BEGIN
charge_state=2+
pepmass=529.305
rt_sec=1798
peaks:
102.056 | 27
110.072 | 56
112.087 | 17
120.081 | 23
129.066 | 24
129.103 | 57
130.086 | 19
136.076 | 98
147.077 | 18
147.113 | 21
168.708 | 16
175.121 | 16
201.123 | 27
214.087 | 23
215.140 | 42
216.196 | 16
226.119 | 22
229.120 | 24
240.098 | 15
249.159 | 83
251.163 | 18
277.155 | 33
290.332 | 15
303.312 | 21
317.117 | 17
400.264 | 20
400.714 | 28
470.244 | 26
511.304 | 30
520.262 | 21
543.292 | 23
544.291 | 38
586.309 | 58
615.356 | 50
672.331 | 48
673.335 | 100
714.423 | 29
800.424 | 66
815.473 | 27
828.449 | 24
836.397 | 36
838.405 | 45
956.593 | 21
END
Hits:
1. ELTVTNKPR - near certain
Modified residues: none
Elemental formula: C45H80N14O15
Matched intensity: 18%
Bond coverage: 6 of 8
Order taken from the database: E1-L2, K7-P8
Fragment ions: 615.356 is y_5; 215.140 is a_2; 544.291 is b_5; 714.423 is y_6; 815.473 is y_7; 102.056 is a_1; 400.264 is y_3; 112.087 is R-17 immonium; 175.121 is y_1

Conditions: Digestion was done with trypsin. The method of fragmentation was HCD.